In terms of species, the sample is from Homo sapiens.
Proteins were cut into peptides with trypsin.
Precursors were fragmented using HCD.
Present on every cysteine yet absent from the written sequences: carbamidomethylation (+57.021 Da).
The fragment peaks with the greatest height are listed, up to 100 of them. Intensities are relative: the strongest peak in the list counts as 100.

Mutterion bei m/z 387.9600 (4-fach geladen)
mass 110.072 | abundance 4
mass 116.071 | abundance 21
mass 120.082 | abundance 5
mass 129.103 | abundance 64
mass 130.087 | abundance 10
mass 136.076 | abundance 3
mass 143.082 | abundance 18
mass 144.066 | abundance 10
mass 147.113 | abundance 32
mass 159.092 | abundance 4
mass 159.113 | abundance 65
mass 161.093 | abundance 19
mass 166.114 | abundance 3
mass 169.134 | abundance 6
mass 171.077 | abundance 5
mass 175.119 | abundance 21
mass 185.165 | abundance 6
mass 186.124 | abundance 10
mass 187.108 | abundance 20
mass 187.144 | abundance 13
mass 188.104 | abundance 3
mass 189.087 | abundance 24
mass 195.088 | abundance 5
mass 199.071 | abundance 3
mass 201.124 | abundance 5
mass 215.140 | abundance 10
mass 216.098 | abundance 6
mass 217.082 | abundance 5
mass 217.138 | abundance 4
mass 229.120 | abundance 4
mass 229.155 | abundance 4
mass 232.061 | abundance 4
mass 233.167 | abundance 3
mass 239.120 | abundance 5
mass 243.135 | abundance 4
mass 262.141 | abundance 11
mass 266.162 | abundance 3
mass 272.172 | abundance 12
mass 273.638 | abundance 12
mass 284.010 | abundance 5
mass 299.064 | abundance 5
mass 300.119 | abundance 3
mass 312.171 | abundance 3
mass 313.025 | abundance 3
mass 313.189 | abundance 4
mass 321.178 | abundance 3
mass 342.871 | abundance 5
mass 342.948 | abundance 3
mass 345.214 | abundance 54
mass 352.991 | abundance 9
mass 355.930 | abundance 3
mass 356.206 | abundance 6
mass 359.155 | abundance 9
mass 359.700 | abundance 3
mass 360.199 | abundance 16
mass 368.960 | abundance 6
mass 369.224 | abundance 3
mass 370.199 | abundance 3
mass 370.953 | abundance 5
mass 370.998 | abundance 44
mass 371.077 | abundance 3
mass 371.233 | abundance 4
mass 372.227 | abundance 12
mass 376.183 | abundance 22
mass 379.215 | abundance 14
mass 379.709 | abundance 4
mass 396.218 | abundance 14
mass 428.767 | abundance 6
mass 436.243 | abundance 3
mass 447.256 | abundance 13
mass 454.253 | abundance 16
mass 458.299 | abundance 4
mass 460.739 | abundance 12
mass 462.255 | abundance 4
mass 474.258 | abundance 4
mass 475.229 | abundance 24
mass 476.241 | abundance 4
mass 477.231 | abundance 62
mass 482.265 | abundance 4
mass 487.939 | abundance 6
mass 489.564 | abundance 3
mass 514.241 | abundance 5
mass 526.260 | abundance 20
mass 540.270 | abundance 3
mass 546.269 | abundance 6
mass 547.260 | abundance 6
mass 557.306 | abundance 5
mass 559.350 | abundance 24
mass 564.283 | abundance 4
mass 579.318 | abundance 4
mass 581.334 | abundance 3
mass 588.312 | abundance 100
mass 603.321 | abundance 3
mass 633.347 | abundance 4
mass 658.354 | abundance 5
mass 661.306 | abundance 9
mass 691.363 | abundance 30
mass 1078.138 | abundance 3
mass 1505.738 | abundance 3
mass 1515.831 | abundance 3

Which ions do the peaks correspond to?
147.113  y1 +K
262.141  y2 +D
376.183  y3 +N
477.231  y4 +T
239.120  y4++
691.363  y6 +TI
588.312  y10++
454.253  y12+++ +GK
487.939  y13+++ +T
189.087  b2 +ST
129.103  y1-H2O
130.087  y1-NH3
359.155  y3-NH3
579.318  y10-H2O++
171.077  b2-H2O
161.093  a2

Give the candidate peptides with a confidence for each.
1. STGKENKITITNDK: 99%

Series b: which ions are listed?
b2.

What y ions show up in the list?
y1, y2, y3, y4, y6, y10, y12 and y13.